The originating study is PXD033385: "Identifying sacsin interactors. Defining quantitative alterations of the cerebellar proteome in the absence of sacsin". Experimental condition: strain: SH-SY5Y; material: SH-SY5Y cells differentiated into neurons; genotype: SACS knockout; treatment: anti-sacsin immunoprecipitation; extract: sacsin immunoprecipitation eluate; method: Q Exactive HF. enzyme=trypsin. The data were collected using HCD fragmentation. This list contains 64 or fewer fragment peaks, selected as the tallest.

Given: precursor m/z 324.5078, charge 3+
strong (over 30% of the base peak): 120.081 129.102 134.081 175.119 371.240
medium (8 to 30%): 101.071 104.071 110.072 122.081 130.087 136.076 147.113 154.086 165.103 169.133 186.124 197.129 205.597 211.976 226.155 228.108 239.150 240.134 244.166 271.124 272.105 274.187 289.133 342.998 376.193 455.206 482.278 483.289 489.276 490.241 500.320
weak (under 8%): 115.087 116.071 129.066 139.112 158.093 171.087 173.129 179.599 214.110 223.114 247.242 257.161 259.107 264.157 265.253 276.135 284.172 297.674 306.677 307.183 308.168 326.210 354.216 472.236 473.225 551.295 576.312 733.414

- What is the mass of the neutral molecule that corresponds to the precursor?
  Evaluating 3 × (m/z − 1.00728) gives 970.502 Da.

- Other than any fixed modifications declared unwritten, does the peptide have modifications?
  Yes, it is modified: carbamidomethylation on C2.

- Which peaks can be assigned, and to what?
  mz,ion
175.12,y1
274.19,y2
371.24,y3
186.12,y3++
289.13,b2
158.09,y1-NH3
257.16,y2-NH3
354.22,y3-NH3
482.28,y4-NH3
271.12,b2-H2O
272.11,b2-NH3
455.21,b4-H2O
228.11,b4-H2O++
101.07,imm(Q)

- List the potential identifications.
  KC(+57.02)PSQPVR
Estimated confidence: 0.98
Close rivals: -

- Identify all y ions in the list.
  y1, y2 and y3.

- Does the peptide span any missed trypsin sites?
  Missed after K1; count 1.

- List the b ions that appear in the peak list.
  b2.

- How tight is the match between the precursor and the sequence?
  The m/z calculates to 324.5079, so the error is -0.3 ppm.